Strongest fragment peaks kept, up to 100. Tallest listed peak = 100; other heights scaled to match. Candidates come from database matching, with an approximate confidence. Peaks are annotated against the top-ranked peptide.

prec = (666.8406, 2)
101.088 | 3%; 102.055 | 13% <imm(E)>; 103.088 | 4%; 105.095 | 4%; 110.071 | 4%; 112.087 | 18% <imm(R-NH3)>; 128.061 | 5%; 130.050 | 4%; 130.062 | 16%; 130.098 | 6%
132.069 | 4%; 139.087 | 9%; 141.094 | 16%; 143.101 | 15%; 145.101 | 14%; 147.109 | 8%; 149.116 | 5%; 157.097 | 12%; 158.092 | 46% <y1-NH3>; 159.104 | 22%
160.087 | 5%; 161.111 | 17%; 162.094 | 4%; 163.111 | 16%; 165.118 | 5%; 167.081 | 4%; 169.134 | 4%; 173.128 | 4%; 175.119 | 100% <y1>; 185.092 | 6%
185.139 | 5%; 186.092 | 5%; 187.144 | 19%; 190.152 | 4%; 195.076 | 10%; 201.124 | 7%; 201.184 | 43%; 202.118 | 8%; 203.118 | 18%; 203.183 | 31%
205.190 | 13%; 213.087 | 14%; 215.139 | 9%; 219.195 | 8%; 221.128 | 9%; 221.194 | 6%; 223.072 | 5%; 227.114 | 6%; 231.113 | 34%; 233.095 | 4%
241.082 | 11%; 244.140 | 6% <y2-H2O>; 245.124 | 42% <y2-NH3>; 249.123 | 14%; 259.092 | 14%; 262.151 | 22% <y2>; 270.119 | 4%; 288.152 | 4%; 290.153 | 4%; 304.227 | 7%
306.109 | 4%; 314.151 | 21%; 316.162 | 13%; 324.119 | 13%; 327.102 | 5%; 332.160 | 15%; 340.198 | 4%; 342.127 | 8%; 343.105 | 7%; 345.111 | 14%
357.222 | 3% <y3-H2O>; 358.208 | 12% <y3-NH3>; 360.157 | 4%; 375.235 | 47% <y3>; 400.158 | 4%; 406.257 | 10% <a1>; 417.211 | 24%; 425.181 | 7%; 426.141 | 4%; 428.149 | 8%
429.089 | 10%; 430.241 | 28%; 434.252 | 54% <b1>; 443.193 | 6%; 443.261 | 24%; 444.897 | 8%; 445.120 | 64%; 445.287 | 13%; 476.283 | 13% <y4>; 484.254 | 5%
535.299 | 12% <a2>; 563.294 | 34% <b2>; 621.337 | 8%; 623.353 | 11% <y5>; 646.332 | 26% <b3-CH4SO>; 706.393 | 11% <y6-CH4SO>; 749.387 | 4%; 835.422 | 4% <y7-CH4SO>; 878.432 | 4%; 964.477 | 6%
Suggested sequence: (+304.21)-EEM(+15.99)FTLSR (99%)
PTMs: an iTRAQ 8-plex tag on the N-terminus and oxidation on M3 | Elemental formula: C50[13C]7H93N14[15N]O19S | Monoisotopic mass: 1331.6698 Da | Mass error: -2.4 ppm | Explained intensity: 36% | Bonds covered: 7 of 7 | Protein: Myosin heavy chain 14 (Myh14, A0A8I6A9A3) | Location: 1731-1738

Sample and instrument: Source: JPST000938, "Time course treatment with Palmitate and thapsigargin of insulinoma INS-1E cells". The biological material was derived from Rattus rattus. Recorded for this sample: material: INS-1E insulinoma cells; strain: INS-1E. Enzymatic digestion was performed using trypsin. Peptides were fragmented with HCD and the spectra were recorded on LTQ Orbitrap Velos.